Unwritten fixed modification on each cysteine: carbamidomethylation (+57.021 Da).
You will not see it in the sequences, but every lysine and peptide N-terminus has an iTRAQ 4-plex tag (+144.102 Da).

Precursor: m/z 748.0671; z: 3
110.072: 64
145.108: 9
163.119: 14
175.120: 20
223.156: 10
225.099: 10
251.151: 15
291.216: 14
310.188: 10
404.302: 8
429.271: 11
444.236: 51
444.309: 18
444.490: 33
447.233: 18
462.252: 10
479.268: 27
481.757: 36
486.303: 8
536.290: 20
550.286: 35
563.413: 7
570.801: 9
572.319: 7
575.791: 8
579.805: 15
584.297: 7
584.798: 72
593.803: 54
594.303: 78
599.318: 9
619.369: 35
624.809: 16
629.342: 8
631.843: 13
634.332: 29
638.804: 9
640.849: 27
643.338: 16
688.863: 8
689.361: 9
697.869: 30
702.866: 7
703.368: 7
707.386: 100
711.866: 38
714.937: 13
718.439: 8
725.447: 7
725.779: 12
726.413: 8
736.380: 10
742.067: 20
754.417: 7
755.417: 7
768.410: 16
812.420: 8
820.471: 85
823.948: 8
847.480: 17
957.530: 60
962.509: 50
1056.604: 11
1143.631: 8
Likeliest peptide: KSDVEDHSVHLLFSANR
Confidence: high, 99%
Matched intensity: 72%
Cleavages seen: 12 of 16
Source protein: Thymidylate kinase (DTYMK, P23919)
Measured neutral mass: 2241.179 Da
Residues the ladder does not order: K1-D3, S14-N16
Interpreted peaks: 110.07: Imm-H, 145.11: intact tag, 175.12: y1, 223.16: internal HL-CO, 225.10: internal HS, 251.15: internal HL, 310.19: b3^2, 447.23: y4, 479.27: y8^2, 481.76: b6^2, 550.29: b7^2, 572.32: y10^2, 584.80: b8-H2O^2, 593.80: b8^2, 594.30: y5, 619.37: b3, 631.84: y11-H2O^2, 634.33: b9-H2O^2, 640.85: y11^2, 643.34: b9^2, 702.87: b10-H2O^2, 703.37: b10-H2O^2 M+1, 707.39: y6, 711.87: b10^2, 718.44: b4, 742.07: precursor-H2O^3, 768.41: b11^2, 812.42: y14^2, 820.47: y7, 847.48: b5, 957.53: y8, 962.51: b6, 1056.60: y9, 1143.63: y10

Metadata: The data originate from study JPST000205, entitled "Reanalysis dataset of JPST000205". Sample organism: Homo sapiens. The sample was digested using trypsin. The instrument was LTQ Orbitrap Velos.